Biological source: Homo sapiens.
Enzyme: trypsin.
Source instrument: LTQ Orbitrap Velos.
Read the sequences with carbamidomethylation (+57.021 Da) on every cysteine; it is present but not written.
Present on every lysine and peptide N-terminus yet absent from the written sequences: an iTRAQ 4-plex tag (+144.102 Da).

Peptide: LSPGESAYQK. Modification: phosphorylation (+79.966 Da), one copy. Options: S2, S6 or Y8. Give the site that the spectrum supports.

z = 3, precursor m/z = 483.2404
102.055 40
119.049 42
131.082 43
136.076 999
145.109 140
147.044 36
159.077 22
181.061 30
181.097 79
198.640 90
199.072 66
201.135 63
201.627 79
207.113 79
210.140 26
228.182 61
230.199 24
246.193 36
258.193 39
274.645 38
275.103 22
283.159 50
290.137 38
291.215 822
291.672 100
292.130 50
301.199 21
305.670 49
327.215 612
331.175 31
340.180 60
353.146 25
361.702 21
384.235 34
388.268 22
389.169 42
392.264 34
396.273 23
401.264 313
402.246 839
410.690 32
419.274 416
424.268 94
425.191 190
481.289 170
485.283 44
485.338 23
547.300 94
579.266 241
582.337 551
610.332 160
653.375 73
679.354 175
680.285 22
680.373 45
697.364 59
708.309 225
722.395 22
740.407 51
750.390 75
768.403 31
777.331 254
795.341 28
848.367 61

The modification is assigned to S2: LS(ph)PGESAYQK. Fits S2, not S6: b2 at 425.191, b4 at 579.266 and b5 at 708.309. Fits S2, not Y8: b4 at 579.266, y3 at 582.337 and b5 at 708.309.

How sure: near certain, 99%
Labelled peaks: y1 (291.215) | y2 (419.274) | y2 2+ (210.140) | y3 (582.337) | y3 2+ (291.672) | y4 (653.375) | y5 (740.407) | b1 (258.193) | b2 (425.191) | b4 (579.266) | b5 (708.309) | b6 (795.341) | y2-H2O (401.264) | y2-NH3 (402.246) | y2-NH3 2+ (201.627) | y3-NH3 2+ (283.159) | y5-H2O (722.395) | y5-H2O 2+ (361.702) | b2-H3PO4 (327.215) | b3-H3PO4 (424.268) | b4-H3PO4 (481.289) | b5-H3PO4 (610.332) | b6-H3PO4 (697.364) | b6-H2O (777.331) | b7-H3PO4 (768.403) | b7-H2O (848.367) | a1 (230.199) | SA-CO internal (131.082) | SA internal (159.077) | YQ internal (292.130) | E immonium (102.055) | Y immonium (136.076) | intact tag (145.109)